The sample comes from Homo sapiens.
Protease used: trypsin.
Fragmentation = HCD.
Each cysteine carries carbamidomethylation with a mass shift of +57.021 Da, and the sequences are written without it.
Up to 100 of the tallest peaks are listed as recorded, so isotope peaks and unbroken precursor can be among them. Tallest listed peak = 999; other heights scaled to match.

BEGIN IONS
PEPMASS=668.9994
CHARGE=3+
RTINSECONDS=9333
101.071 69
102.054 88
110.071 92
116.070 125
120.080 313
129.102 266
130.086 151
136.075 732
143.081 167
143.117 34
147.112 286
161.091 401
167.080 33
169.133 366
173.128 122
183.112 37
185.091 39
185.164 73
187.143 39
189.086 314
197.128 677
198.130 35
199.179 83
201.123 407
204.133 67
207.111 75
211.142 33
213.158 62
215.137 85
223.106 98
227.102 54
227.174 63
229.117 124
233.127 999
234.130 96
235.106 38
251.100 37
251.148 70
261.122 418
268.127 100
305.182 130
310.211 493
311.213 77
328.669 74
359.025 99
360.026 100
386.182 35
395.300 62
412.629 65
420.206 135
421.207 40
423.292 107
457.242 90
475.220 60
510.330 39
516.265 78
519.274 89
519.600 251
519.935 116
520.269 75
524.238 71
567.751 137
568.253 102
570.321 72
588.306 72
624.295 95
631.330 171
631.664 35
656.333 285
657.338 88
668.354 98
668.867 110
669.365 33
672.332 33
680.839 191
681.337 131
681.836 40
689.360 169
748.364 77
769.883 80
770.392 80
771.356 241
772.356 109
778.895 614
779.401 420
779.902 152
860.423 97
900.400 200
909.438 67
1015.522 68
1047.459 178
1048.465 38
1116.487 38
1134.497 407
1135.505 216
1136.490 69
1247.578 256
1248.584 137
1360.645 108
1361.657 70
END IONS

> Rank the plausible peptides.
#1 TSPYPVILSFEN(deam)HVDSAK (99%)

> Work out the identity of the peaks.
233.13: int PY-CO, 136.08: Imm-Y, 197.13: int PV, 778.90: y14++, 310.21: int PVI, 779.40: y14++ iso1, 261.12: int PY, 1134.50: y10, 201.12: y2-NH3, 161.09: a2, 169.13: int PV-CO, 189.09: b2, 120.08: Imm-F, 147.11: y1, 656.33: y6, 129.10: y1-H2O, 1247.58: y11, 771.36: y7, 1135.51: y10 iso1, 900.40: y8, 680.84: y12++, 1047.46: y9, 779.90: y14++ iso2, 130.09: y1-NH3, 567.75: y10++, 1248.58: y11 iso1, 420.21: y4, 681.34: y12++ iso1, 305.18: y3, 772.36: y7 iso1, 423.29: int PVIL, 568.25: y10++ iso1, 268.13: b3-H2O, 860.42: y15++, 234.13: int PY-CO iso1, 624.30: y11++, 110.07: Imm-H, 457.24: int PYPV, 519.27: y5, 657.34: y6 iso1, 102.05: Imm-E, 199.18: int IL-CO, 769.88: y14-H2O++, 311.21: int PVI iso1, 207.11: int SF-CO, 328.67: y6++, 185.16: int VI-CO, 570.32: int PYPVI, 524.24: y9++, 227.17: int IL, 213.16: int VI, 421.21: y4 iso1, 681.84: y12++ iso2, 185.09: int SP, 1048.47: y9 iso1, 235.11: int SF, 1116.49: y10-H2O, 198.13: int PV iso1, 386.18: y7++, 672.33: y12-NH3++, 167.08: int SP-H2O

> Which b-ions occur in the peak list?
b2.